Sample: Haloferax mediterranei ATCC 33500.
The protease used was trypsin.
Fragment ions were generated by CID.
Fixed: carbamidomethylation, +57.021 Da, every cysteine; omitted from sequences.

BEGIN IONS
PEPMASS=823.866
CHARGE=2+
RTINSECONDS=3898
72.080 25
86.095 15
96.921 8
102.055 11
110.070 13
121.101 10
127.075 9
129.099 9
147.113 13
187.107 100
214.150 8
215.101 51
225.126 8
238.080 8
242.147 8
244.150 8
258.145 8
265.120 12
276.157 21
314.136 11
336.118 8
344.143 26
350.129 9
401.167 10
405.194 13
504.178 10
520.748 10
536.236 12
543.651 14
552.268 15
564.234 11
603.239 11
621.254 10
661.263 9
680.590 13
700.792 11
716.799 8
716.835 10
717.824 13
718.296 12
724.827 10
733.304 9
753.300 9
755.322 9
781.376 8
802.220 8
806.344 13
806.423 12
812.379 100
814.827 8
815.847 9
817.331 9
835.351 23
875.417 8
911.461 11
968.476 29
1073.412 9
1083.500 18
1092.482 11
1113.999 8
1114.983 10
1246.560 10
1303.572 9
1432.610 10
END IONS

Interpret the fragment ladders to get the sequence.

Neutral precursor mass: 1645.717 Da, from m/z 823.866 at charge 2+.

Here is the y series, read from the C-terminus and starting from water plus a proton (19.018):
y1 147.113: +128.095 = K
y2 276.157: +129.044 = E
y3 405.194: +129.037 = E
y4 552.268: +147.074 = F
y6 812.379: +260.111 = possibly L/I + M(+15.99), or P + Y
y7 911.461: +99.082 = V
y8 968.476: +57.015 = G
y9 1083.500: +115.024 = D
y10 1246.560: +163.060 = Y
y11 1303.572: +57.012 = G
y12 1432.610: +129.038 = E
From the last y ion to the whole peptide (MH+): 214.11 = possibly D + V, or L/I + T

With a proton (1.007) as the starting point, the b ladder from the N-terminus reads:
b2 215.101: +214.094 = possibly D + V
b3 344.143: +129.042 = E
b4 401.167: +57.024 = G
b5 564.234: +163.067 = Y
b? 835.351: +271.117 = possibly D + R

That gives [214.094]EGYDGV[260.111]FEEK; these steps do not settle the rest.

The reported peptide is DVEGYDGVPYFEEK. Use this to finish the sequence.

214.094: DV, 214.095 by calculation
260.111: PY, 260.116 by calculation
Whole peptide: calculated 1645.715 Da, measured 1645.717.

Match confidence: confident, 99%
Annotated peaks: 72.080 (immonium V), 102.055 (immonium E), 147.113 (y1), 187.107 (a2), 215.101 (b2), 258.145 (y2-H2O), 276.157 (y2), 336.118 (int(GYD)), 344.143 (b3), 401.167 (b4), 405.194 (y3), 536.236 (a5), 552.268 (y4), 564.234 (b5), 812.379 (y6), 817.331 (b8-H2O), 835.351 (b8), 911.461 (y7), 968.476 (y8), 1083.500 (y9), 1246.560 (y10), 1303.572 (y11), 1432.610 (y12)